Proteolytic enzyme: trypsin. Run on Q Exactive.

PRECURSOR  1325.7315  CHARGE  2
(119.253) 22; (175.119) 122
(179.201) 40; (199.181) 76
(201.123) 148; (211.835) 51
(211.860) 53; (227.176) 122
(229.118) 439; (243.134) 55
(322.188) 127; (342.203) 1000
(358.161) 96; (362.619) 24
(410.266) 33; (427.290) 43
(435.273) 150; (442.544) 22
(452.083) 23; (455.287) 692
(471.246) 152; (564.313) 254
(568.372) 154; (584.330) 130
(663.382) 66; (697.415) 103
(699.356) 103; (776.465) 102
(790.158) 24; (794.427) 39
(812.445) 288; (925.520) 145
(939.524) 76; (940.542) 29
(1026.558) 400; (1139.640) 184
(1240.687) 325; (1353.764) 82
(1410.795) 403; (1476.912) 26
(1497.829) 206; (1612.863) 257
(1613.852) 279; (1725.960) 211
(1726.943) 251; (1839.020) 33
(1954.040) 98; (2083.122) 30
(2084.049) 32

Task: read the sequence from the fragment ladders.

A precursor at m/z 1325.7315 with charge 2+ means a neutral mass of 2649.448 Da.

The y ions, taken from the C-terminus, build up from water plus a proton (19.018):
y1 175.119: +156.101 = R
y2 322.188: +147.069 = F
y3 435.273: +113.085 = L/I
y4 564.313: +129.040 = E
y5 663.382: +99.069 = V
y6 776.465: +113.083 = L/I
y7 939.524: +163.059 = Y
y8 1026.558: +87.034 = S
y9 1139.640: +113.082 = L/I
y11 1353.764: +214.124 = a gap that may be L/I + T (this step gives no order)
y13 1497.829: +144.065 = a gap that may be G + S (this step gives no order)
y14 1612.863: +115.034 = D
y15 1725.960: +113.097 = L/I
y 2083.122: +357.162 = unidentified residues
Remaining mass between the last y ion and MH+: 567.33 = unidentified residues

b ions in order from the N-terminus, measured from a proton (1.007):
b2 229.118: +228.111 = a gap that may be D + L/I, or E + V, or M + P (this step gives no order)
b3 342.203: +113.085 = L/I
b4 455.287: +113.084 = L/I
b5 568.372: +113.085 = L/I
b6 697.415: +129.043 = E
b7 812.445: +115.030 = D
b8 925.520: +113.075 = L/I

These steps get as far as [228.111]LLLEDLLD[144.065][214.124]LSYLVELFR, leaving the gaps open. Each L may be isoleucine.

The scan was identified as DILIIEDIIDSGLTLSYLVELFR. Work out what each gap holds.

228.111: DI, 228.111 by calculation
144.065: SG, 144.053 by calculation
214.124: LT, 214.132 by calculation
Whole peptide: calculated 2649.452 Da, measured 2649.448.

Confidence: almost certain
Fragment matches:
mz,ion
175.119,y1
199.181,IL-CO internal
201.123,a2
227.176,IL internal
229.118,b2
243.134,IE internal
322.188,y2
342.203,b3
358.161,IED internal
427.290,a4
435.273,y3
455.287,b4
471.246,IIED internal
564.313,y4
568.372,b5
663.382,y5
697.415,b6
776.465,y6
794.427,b7-H2O
812.445,b7
925.520,b8
939.524,y7
1026.558,y8
1139.640,y9
1240.687,b11
1353.764,y11
1410.795,b13
1497.829,y13
1612.863,y14
1725.960,y15
1839.020,y16
1954.040,y17
2083.122,y18